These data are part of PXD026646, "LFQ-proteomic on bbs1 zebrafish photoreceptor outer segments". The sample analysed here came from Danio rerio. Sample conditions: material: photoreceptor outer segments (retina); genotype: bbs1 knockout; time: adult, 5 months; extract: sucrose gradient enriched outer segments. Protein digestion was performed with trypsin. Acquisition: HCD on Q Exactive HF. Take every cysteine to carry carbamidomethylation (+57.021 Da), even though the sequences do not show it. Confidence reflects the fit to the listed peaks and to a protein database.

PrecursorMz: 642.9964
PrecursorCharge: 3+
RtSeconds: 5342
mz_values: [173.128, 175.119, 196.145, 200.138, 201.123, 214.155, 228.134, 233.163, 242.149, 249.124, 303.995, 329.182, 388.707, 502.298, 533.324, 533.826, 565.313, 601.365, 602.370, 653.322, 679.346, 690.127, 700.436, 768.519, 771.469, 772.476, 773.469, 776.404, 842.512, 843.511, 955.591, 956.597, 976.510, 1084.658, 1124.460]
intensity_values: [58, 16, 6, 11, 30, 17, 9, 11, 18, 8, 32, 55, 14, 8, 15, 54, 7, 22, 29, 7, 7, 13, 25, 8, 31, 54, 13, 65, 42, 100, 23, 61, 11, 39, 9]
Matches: {"NLEGYVGFASLPNQVYR": "90%"}
Molecular formula: C88H131N23O26; Calculated mass: 1925.9636 Da; Precursor mass error: +2.0 ppm; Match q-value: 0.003; From protein: Septin-7 (septin7b, Q4V8R9); Protein positions: 20-36; Stretches of unproven order: N1-L2, E3-A9, S10-L11, Q14-Y16
Ion assignments:
175.12,y1
200.14,a2
228.13,b2
329.18,a3
388.71,y6 2+
565.31,y4
679.35,y5
776.40,y6
976.51,y8